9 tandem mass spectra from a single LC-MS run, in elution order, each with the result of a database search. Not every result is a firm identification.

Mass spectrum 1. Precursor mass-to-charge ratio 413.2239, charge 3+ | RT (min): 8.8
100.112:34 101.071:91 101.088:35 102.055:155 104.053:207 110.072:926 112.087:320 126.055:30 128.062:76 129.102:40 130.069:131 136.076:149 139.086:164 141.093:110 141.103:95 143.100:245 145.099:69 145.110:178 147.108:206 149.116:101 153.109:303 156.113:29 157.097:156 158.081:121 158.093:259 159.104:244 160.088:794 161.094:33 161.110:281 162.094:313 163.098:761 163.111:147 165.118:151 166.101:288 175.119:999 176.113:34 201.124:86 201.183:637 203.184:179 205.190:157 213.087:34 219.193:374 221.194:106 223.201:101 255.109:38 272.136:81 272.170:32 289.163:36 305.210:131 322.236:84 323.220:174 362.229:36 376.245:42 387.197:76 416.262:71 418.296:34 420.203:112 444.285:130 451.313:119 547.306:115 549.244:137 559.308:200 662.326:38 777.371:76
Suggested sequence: [+304.2054]-RDLEMNR
Reliability: fairly high, 95%
PTMs: an iTRAQ 8-plex tag on the N-terminus
Cleavages seen: 6 of 6
Stretches of unproven order: none
Peak assignments:
100.112 34 ?
101.071 91 ?
101.088 35 ?
102.055 155 immonium E
104.053 207 immonium M
110.072 926 ?
112.087 320 immonium R-17
126.055 30 ?
128.062 76 ?
129.102 40 ?
130.069 131 ?
136.076 149 ?
139.086 164 ?
141.093 110 ?
141.103 95 ?
143.100 245 ?
145.099 69 ?
145.110 178 ?
147.108 206 ?
149.116 101 ?
153.109 303 ?
156.113 29 ?
157.097 156 ?
158.081 121 ?
158.093 259 y1-17
159.104 244 ?
160.088 794 ?
161.094 33 ?
161.110 281 ?
162.094 313 ?
163.098 761 ?
163.111 147 ?
165.118 151 ?
166.101 288 ?
175.119 999 y1
176.113 34 ?
201.124 86 ?
201.183 637 ?
203.184 179 ?
205.190 157 ?
213.087 34 ?
219.193 374 ?
221.194 106 ?
223.201 101 ?
255.109 38 ?
272.136 81 y2-17
272.170 32 ?
289.163 36 y2
305.210 131 ?
322.236 84 ?
323.220 174 ?
362.229 36 ?
376.245 42 ?
387.197 76 ?
416.262 71 ?
418.296 34 ?
420.203 112 y3
444.285 130 ?
451.313 119 ?
547.306 115 ?
549.244 137 y4
559.308 200 b2-17
662.326 38 y5
777.371 76 y6

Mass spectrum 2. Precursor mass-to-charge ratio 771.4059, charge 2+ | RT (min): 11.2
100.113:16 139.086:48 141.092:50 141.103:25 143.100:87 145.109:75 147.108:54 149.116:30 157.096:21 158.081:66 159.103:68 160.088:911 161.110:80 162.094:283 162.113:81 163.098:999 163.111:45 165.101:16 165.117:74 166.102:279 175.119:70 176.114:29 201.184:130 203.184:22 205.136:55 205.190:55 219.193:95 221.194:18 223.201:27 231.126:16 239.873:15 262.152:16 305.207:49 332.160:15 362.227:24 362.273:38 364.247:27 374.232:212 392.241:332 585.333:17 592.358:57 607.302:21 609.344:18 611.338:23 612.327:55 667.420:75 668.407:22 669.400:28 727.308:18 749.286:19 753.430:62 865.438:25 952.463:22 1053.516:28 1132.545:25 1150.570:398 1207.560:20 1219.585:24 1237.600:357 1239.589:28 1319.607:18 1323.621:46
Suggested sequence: [+304.2054]-SPTSSTGSIASSR
Reliability: fairly high, 90%
PTMs: an iTRAQ 8-plex tag on the N-terminus
Cleavages seen: 6 of 12
Stretches of unproven order: S5-S11
Peak assignments:
100.113 16 ?
139.086 48 ?
141.092 50 ?
141.103 25 ?
143.100 87 ?
145.109 75 ?
147.108 54 ?
149.116 30 ?
157.096 21 ?
158.081 66 ?
159.103 68 ?
160.088 911 ?
161.110 80 ?
162.094 283 ?
162.113 81 ?
163.098 999 ?
163.111 45 ?
165.101 16 ?
165.117 74 ?
166.102 279 ?
175.119 70 y1
176.114 29 ?
201.184 130 ?
203.184 22 ?
205.136 55 ?
205.190 55 ?
219.193 95 ?
221.194 18 ?
223.201 27 ?
231.126 16 ?
239.873 15 ?
262.152 16 y2
305.207 49 ?
332.160 15 y3-17
362.227 24 ?
362.273 38 ?
364.247 27 a1
374.232 212 ?
392.241 332 b1
585.333 17 ?
592.358 57 ?
607.302 21 ?
609.344 18 ?
611.338 23 ?
612.327 55 ?
667.420 75 ?
668.407 22 ?
669.400 28 ?
727.308 18 ?
749.286 19 ?
753.430 62 ?
865.438 25 y9
952.463 22 y10
1053.516 28 y11
1132.545 25 ?
1150.570 398 y12
1207.560 20 ?
1219.585 24 ?
1237.600 357 ?
1239.589 28 ?
1319.607 18 ?
1323.621 46 ?

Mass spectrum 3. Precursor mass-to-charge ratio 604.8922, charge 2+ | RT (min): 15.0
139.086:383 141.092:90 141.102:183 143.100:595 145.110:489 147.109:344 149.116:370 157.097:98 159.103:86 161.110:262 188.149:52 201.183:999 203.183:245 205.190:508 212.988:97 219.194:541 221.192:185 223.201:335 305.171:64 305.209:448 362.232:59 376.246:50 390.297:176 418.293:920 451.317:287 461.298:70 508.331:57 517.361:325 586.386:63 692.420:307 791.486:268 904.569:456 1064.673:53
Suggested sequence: no reliable match

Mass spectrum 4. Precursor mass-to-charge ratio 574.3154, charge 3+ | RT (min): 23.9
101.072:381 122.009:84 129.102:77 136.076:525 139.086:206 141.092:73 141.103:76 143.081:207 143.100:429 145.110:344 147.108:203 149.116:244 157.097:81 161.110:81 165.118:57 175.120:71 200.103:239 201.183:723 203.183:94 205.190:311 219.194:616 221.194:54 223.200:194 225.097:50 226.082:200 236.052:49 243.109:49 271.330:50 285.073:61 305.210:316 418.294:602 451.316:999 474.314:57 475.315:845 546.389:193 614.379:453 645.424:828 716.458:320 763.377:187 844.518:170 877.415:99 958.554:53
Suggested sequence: not identified

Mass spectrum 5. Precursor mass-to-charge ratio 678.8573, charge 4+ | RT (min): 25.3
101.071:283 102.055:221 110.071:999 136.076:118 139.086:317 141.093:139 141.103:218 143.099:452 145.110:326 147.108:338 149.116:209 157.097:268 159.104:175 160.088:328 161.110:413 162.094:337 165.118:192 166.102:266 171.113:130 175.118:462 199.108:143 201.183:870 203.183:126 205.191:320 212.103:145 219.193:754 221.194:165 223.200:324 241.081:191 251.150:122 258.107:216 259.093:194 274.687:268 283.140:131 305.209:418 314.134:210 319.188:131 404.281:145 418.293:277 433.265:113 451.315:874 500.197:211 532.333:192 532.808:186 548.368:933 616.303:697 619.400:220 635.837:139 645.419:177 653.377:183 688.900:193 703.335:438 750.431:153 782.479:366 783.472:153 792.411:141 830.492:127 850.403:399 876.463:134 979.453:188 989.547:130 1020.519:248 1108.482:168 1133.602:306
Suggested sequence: unknown

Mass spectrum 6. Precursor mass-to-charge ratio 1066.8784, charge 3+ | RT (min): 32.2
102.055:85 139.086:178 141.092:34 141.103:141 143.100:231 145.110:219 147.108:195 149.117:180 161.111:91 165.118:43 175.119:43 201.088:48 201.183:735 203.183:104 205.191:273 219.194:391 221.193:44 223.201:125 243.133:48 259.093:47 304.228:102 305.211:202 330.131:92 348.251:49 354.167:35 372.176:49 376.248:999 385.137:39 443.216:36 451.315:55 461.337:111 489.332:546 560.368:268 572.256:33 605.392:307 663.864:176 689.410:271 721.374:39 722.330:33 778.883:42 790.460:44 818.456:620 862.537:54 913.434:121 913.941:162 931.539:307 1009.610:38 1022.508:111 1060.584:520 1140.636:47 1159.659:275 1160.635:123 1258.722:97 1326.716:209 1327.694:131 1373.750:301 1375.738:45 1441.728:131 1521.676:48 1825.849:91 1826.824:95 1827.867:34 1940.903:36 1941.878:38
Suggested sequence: unknown

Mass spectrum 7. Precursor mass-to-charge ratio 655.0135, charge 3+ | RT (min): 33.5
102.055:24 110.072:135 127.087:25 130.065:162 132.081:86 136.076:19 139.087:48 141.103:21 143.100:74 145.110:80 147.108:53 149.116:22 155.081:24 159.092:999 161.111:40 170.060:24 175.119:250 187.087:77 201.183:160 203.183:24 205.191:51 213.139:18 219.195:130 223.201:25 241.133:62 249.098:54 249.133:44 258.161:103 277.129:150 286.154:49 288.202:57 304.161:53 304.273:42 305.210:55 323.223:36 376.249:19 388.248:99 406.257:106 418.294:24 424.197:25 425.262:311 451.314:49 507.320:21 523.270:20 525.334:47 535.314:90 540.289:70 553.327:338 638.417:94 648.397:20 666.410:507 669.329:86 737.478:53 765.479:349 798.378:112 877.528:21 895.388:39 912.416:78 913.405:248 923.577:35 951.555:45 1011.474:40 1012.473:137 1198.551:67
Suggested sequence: not identified
Some peaks fit a peptide that may have been co-isolated: [+304.2054]-TFLVWVNEEDHLR/3 at m/z 654.68, with y1 175.119, y2 288.202, y3 425.262, y4 540.289, b2 553.327, b3 666.410, y5 669.329, b4 765.479, y6 798.378, y7 912.416, b5 951.555

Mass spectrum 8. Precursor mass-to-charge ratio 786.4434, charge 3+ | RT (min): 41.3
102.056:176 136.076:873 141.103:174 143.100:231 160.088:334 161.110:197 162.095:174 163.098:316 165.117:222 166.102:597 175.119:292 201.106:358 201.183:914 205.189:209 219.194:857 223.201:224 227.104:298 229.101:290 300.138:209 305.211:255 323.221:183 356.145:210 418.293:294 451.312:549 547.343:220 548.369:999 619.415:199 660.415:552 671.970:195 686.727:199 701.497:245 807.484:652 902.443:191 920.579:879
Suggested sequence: unidentified

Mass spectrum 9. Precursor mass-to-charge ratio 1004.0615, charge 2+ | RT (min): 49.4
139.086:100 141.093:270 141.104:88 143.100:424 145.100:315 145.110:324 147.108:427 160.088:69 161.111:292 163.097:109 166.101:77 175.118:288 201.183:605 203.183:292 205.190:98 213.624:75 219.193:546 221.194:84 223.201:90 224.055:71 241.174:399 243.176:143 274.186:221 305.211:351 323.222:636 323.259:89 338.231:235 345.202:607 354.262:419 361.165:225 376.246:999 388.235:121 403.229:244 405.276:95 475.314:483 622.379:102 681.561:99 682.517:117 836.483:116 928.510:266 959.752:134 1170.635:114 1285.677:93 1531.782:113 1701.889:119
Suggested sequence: no peptide assigned

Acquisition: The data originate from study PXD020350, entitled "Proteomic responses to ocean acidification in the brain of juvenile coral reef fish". Species: Acanthochromis polyacanthus. Experimental condition: material: whole brain; time: juvenile, 5 weeks old; extract: protein, tryptic peptides, SCX fractionated; mixed channels: control and elevated CO2 (short-term, long-term, inter-generational) for sensitive and tolerant parental phenotypes. Digest: trypsin. The instrument used was Q Exactive HF.